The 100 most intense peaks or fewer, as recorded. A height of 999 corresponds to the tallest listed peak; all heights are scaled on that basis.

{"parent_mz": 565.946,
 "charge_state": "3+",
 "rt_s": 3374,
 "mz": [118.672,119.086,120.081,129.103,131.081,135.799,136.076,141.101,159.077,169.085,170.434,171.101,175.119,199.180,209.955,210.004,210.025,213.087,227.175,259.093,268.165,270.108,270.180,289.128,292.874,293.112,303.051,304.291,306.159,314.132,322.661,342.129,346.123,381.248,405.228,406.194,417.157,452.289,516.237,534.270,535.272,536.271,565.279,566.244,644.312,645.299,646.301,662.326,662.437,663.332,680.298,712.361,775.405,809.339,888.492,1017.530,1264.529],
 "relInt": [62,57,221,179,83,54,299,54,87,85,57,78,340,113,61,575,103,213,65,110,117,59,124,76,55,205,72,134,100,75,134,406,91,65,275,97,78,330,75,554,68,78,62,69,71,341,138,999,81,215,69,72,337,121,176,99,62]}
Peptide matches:
1. ASEEVYELLQEVMR (0.99)
Chemical formula: C73H118N18O26S | Theoretical neutral mass: 1694.8185 Da | Intensity explained: 58% | Cleavages seen: 11 of 13 | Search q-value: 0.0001 | Protein match: Adapter-related protein (TGGT1_244290, S7UFM1) | Protein's organism: Toxoplasma gondii | Measured neutral mass: 1694.816 Da
Fragment annotation: 131.081 a2, 136.076 imm(Y), 159.077 b2, 175.119 y1, 199.180 internal LL-CO, 227.175 internal LL, 259.093 internal EE, 270.108 b3-H2O, 289.128 y2-NH3, 293.112 internal YE, 306.159 y2, 322.661 y5-H2O++, 346.123 internal SEE, 405.228 y3, 406.194 internal YEL, 417.157 b4, 516.237 b5, 534.270 y4, 535.272 y4 isotope, 644.312 y5-H2O, 645.299 y5-NH3, 646.301 y5-NH3 isotope, 662.326 y5, 663.332 y5 isotope, 775.405 y6, 888.492 y7, 1017.530 y8

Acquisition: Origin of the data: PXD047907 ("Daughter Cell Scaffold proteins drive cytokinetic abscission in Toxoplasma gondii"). The sample is from Toxoplasma gondii GT1. Sample details: material: tachyzoites. Proteins were subjected to digestion with trypsin. Spectra were acquired on Q Exactive.